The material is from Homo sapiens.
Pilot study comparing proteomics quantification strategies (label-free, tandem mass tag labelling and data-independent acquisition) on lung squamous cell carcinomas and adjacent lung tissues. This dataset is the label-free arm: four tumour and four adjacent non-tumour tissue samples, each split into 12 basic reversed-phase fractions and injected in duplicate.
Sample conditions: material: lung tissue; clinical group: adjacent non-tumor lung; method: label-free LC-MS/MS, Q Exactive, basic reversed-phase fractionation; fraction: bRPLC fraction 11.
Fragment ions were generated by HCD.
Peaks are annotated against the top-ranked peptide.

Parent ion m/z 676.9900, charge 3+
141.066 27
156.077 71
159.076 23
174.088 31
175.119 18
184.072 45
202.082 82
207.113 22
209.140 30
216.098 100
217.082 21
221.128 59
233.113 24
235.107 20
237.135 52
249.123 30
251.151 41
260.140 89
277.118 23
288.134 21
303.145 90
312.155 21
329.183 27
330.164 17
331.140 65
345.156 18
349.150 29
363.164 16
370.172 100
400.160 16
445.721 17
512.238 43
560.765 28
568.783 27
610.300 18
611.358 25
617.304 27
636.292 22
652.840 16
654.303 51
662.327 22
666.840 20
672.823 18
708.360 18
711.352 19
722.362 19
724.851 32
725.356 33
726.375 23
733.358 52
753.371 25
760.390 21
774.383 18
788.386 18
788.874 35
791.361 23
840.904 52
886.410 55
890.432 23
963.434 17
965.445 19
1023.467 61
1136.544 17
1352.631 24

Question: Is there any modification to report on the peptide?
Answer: Yep: carbamylation on the N-terminus and carbamidomethylation on C11.

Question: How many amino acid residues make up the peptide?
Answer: 17 residues.

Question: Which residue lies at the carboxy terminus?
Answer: Aspartate (D).

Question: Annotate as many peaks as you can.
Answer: y2 at 233.11; y3 at 370.17; y6 at 726.38; y7 at 886.41; y8 at 1023.47; y8++ at 512.24; y9 at 1136.54; y9++ at 568.78; y11 at 1352.63; y12++ at 733.36; y14++ at 840.90; b2 at 202.08; b3 at 349.15; y12-NH3++ at 724.85; y13-H2O++ at 788.39; y13-NH3++ at 788.87; b2-H2O at 184.07; b3-H2O at 331.14; a2 at 174.09; int LSE-H2O at 312.16; int SQL at 329.18; int LSE at 330.16; int FSQ-H2O at 345.16; int FSQ at 363.16; y12-NH3++ isotope at 725.36

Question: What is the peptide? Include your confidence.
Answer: [Carbamyl]-GTFSQLSELHC[Carbamidomethyl]DKLHVD
Match confidence: secure

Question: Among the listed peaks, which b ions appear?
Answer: b2 and b3.